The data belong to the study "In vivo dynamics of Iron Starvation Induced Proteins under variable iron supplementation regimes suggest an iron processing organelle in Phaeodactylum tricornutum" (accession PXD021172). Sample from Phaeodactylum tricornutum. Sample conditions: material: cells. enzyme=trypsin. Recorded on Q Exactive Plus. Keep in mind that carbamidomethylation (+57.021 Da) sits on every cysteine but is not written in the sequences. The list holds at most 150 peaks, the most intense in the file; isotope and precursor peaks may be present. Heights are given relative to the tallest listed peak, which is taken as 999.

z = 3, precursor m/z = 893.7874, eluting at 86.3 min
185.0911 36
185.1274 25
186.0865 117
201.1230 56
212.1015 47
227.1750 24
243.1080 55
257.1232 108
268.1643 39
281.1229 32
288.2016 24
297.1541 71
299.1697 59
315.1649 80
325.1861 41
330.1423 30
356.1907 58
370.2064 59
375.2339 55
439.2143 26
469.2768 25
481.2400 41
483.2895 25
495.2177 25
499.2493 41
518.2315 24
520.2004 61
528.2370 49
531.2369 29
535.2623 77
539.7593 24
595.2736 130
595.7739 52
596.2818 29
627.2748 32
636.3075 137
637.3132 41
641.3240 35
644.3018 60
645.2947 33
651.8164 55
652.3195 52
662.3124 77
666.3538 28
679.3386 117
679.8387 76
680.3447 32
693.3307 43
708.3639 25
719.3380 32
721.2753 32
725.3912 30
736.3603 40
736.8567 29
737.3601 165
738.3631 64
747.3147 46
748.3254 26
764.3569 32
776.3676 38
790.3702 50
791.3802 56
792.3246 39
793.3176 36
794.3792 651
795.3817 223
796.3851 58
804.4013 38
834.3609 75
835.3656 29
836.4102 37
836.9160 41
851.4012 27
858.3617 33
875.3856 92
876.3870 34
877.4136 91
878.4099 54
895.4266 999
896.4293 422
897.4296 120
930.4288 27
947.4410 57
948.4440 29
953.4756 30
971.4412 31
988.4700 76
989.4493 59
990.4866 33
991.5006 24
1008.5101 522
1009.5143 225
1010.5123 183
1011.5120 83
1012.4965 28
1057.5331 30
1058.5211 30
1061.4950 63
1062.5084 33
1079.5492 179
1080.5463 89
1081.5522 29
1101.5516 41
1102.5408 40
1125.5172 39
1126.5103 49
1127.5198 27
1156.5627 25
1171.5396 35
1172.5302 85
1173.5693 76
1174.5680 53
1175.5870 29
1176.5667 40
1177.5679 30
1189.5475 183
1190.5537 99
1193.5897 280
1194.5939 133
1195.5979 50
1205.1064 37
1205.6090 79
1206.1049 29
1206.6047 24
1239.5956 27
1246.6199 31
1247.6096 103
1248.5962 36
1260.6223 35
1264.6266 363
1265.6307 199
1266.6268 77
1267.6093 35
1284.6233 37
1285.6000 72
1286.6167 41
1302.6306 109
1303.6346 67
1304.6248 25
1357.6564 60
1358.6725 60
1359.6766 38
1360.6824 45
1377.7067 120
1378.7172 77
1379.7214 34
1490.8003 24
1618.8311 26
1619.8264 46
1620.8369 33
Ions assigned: [(288.2016, "y(2) +LR"), (375.2339, "y(3) +S"), (535.2623, "y(4) +C"), (636.3075, "y(5) +T"), (737.3601, "y(6) +T"), (794.3792, "y(7) +G"), (895.4266, "y(8) +T"), (1008.5101, "y(9) +I"), (1079.5492, "y(10) +A"), (1193.5897, "y(11) +N"), (1264.6266, "y(12) +A"), (1377.7067, "y(13) +I"), (1490.8003, "y(14) +L"), (201.1230, "b(2) +LS"), (315.1649, "b(3) +N"), (499.2493, "b(5) +PS"), (662.3124, "b(6) +Y"), (719.3380, "b(7) +G"), (834.3609, "b(8) +D"), (947.4410, "b(9) +L"), (1061.4950, "b(10) +N"), (1189.5475, "b(11) +Q"), (1302.6306, "b(12) +L"), (518.2315, "y(4)-NH3"), (776.3676, "y(7)-H2O"), (877.4136, "y(8)-H2O"), (439.2143, "y(8)-H2O^2"), (1175.5870, "y(11)-H2O"), (1176.5667, "y(11)-NH3"), (1246.6199, "y(12)-H2O"), (1247.6096, "y(12)-NH3"), (1360.6824, "y(13)-NH3"), (297.1541, "b(3)-H2O"), (481.2400, "b(5)-H2O"), (644.3018, "b(6)-H2O"), (930.4288, "b(9)-NH3"), (1171.5396, "b(11)-H2O"), (1172.5302, "b(11)-NH3"), (1284.6233, "b(12)-H2O"), (1285.6000, "b(12)-NH3"), (185.0911, "PS internal"), (185.1274, "IA internal"), (186.0865, "AN internal"), (212.1015, "NP internal"), (227.1750, "LI internal"), (243.1080, "NQ internal"), (257.1232, "ANA internal"), (299.1697, "IAN internal"), (356.1907, "LNQ internal"), (370.2064, "IANA internal"), (469.2768, "LNQL internal"), (520.2004, "PSYGD internal"), (637.3132, "y(5) isotope"), (738.3631, "y(6) isotope"), (795.3817, "y(7) isotope"), (796.3851, "y(7) 2nd isotope"), (835.3656, "b(8) isotope"), (878.4099, "y(8)-H2O isotope"), (896.4293, "y(8) isotope"), (897.4296, "y(8) 2nd isotope"), (948.4440, "b(9) isotope"), (1009.5143, "y(9) isotope"), (1010.5123, "y(9) 2nd isotope"), (1011.5120, "y(9) 3rd isotope"), (1080.5463, "y(10) isotope"), (1081.5522, "y(10) 2nd isotope"), (1177.5679, "y(11)-NH3 isotope"), (1190.5537, "b(11) isotope"), (1194.5939, "y(11) isotope"), (1195.5979, "y(11) 2nd isotope"), (1265.6307, "y(12) isotope"), (1266.6268, "y(12) 2nd isotope"), (1303.6346, "b(12) isotope"), (1378.7172, "y(13) isotope"), (1379.7214, "y(13) 2nd isotope")]
Assignment: LSNPSYGDLNQLIANAITGTTCSLR - 99%
Molecular formula: C113H187N33O40S
Theoretical neutral mass: 2678.3334 Da
Cleavages seen: 21 of 24
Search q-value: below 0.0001